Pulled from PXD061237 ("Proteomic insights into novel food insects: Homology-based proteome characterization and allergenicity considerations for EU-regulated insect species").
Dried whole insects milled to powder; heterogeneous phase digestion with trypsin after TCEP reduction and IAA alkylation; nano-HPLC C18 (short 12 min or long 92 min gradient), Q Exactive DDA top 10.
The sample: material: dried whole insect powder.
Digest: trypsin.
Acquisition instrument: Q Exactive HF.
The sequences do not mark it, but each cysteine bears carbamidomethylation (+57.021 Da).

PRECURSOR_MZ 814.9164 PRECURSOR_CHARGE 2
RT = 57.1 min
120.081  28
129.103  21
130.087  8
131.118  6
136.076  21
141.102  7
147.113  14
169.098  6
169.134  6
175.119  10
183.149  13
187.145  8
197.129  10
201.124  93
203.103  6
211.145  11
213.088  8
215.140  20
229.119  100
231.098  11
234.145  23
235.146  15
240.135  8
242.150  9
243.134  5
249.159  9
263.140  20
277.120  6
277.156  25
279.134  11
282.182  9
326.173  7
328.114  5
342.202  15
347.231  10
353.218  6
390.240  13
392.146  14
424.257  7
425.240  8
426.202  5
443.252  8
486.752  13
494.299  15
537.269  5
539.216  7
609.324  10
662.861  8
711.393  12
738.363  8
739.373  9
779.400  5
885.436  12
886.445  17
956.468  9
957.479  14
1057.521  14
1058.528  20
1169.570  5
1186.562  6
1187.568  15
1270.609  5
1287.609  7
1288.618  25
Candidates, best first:
#1 DLLTETAFEDFISK (confidence 0.99)
Formula: C74H113N15O26; Theoretical neutral mass: 1627.7981 Da; Backbone bonds with an ion: 12 of 13; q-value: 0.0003; From protein: Protein disulfide-isomerase (A0A1V0QBC3); Position in protein: 226-239; Order not fixed by the main ion series: D1-L2
Matched peaks:
- 120.081: imm(F)
- 129.103: y1-H2O+
- 130.087: y1-NH3+
- 147.113: y1+
- 187.145: internal-LT-CO
- 197.129: internal-LT-H2O
- 201.124: a2+
- 203.103: internal-TE-CO
- 213.088: internal-TE-H2O
- 215.140: internal-LT
- 229.119: b2+
- 231.098: internal-TE
- 234.145: y2+
- 277.120: internal-FE
- 342.202: b3+
- 347.231: y3+
- 392.146: internal-FED
- 425.240: b4-H2O+
- 443.252: b4+
- 494.299: y4+
- 539.216: internal-FEDF
- 609.324: y5+
- 738.363: y6+
- 885.436: y7+
- 956.468: y8+
- 1057.521: y9+
- 1186.562: y10+
- 1287.609: y11+